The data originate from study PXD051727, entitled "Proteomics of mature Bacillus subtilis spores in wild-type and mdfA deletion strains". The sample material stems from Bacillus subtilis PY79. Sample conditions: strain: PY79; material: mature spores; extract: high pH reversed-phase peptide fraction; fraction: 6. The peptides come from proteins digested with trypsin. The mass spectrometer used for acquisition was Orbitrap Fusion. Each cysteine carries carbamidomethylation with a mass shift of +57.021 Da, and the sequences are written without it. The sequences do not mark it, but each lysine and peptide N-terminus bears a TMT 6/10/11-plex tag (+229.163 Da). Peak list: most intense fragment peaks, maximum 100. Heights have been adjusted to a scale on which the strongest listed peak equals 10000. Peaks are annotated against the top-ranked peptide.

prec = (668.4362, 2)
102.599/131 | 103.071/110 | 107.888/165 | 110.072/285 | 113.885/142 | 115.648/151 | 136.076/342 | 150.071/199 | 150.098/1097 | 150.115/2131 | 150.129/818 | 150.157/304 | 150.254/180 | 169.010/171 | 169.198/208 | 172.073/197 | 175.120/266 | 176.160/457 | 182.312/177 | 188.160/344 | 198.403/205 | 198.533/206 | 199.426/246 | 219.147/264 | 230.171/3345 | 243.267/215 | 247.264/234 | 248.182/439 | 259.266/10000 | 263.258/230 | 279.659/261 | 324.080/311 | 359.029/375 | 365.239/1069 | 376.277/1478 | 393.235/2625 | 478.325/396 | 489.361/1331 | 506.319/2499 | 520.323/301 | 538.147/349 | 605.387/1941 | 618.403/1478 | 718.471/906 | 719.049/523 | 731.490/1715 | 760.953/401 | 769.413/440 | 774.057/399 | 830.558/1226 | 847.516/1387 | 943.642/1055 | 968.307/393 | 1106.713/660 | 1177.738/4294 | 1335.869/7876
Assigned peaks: {"376.277": "y1", "489.361": "y2", "618.403": "y3", "731.490": "y4", "830.558": "y5", "943.642": "y6", "393.235": "b1", "506.319": "b2", "605.387": "b3", "718.471": "b4", "847.516": "b5", "365.239": "a1", "478.325": "a2", "1335.869": "precursor", "136.076": "imm(Y)", "230.171": "tag ion"}
Candidate: YIVLELK, 99%
Mods: only the fixed ones
Matched intensity: 52%
Bond coverage: 6 of 6
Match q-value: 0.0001
Source protein: GTPase Obg (obg, P20964)
Location: 150-156
Species: Bacillus subtilis
Stretches of unproven order: none